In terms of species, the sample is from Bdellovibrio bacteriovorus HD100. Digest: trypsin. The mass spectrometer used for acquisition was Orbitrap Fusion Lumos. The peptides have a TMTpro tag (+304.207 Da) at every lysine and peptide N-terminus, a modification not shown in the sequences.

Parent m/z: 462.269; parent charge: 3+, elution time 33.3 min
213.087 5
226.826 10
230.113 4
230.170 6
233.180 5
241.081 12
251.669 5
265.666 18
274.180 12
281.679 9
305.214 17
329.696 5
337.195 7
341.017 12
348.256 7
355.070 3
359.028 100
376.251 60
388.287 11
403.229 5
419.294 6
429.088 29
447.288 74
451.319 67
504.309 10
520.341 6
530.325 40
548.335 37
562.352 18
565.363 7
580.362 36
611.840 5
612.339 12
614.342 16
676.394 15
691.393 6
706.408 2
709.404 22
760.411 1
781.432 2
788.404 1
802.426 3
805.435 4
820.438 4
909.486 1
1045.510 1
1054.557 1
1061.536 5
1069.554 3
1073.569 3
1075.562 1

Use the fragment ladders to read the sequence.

The 3+ precursor at m/z 462.269 corresponds to a neutral mass of 1383.785 Da.

The y ladder begins at 19.018 (water plus a proton) and is read from the C-terminus:
y1 451.319: +432.301 = K(+304.21)
y2 580.362: +129.043 = E
y3 709.404: +129.042 = E
Gap between the last y ion and the whole peptide (MH+): 675.39 = a stretch that the mass alone does not identify

b series (read from the N-terminus; start 1.007, a proton):
b1 376.251: +375.244 = A with the terminal +304.21
b2 447.288: +71.037 = A
b3 548.335: +101.047 = T
b4 676.394: +128.059 = Q
b5 805.435: +129.041 = E
Last b ion to MH+ minus water: 561.35 = a gap (could be E + K(+304.21), in either order)

The sequence assigned to this spectrum is AATQEEK, and its computed mass is 1383.785 Da.

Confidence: 98%
Matched peaks:
230.113,int(TQ)
281.679,y_2-H2O++
305.214,whole tag
348.256,a_1
376.251,b_1
419.294,a_2
447.288,b_2
451.319,y_1
520.341,a_3
530.325,b_3-H2O
548.335,b_3
562.352,y_2-H2O
580.362,y_2
676.394,b_4
691.393,y_3-H2O
709.404,y_3
788.404,b_5-NH3
805.435,b_5
820.438,y_4-NH3